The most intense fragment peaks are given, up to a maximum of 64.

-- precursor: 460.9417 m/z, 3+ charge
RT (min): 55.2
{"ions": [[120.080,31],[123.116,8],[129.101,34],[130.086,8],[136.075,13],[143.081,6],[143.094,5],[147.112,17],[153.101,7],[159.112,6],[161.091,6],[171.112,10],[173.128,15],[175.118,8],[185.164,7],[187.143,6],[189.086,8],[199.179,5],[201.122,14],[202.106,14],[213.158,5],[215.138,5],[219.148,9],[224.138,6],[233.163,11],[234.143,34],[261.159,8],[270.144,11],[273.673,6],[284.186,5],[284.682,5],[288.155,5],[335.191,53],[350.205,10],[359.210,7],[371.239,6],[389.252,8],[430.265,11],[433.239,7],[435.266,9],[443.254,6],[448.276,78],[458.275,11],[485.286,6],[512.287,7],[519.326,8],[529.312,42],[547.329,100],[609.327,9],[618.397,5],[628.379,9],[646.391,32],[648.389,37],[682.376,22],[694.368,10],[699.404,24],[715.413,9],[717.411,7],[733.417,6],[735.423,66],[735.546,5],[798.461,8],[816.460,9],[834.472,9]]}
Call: KFLASVSTVLTSK
Estimated probability: 0.50
Next best: KFIASVSTVLTSK (confidence 0.50)
Measured neutral mass: 1379.803 Da
Explained peaks under the best match: 120.080 (Imm-F) | 129.101 (y1-H2O) | 130.086 (y1-NH3) | 147.112 (y1) | 161.091 (internal-ST-CO) | 173.128 (internal-TV-CO) | 185.164 (internal-VL-CO) | 187.143 (internal-LT-CO) | 189.086 (internal-ST) | 201.122 (internal-TV) | 213.158 (internal-VL) | 215.138 (internal-LT) | 233.163 (internal-FL-CO) | 234.143 (y2) | 261.159 (internal-FL) | 270.144 (internal-VST-H2O) | 288.155 (internal-VST) | 335.191 (y3) | 359.210 (y7-H2O^2) | 371.239 (b3-H2O) | 389.252 (b3) | 430.265 (y4-H2O) | 448.276 (y4) | 458.275 (b9-H2O^2) | 519.326 (a5) | 529.312 (b5-H2O) | 547.329 (b5) | 618.397 (a6) | 628.379 (b6-H2O) | 646.391 (b6) | 648.389 (y6) | 715.413 (b7-H2O) | 717.411 (y7-H2O) | 733.417 (b7) | 735.423 (y7) | 816.460 (b8-H2O) | 834.472 (b8)

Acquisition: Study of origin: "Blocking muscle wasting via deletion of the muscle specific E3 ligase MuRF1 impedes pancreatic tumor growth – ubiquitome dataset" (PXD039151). This one is from Mus musculus. Tibialis anterior muscles pooled per group (3-6 mice), proteins extracted and trypsin digested, diGly (K-ε-GG) peptides enriched with the PTMScan Ubiquitin Remnant Motif kit, LC-MS/MS on Orbitrap Fusion Lumos. Sample conditions: material: tibialis anterior muscle (pooled); extract: diGly (K-ε-GG) ubiquitin remnant peptide enrichment. Proteolytic enzyme: trypsin. The fragmentation method was HCD, and the measurements were made on Orbitrap Fusion Lumos.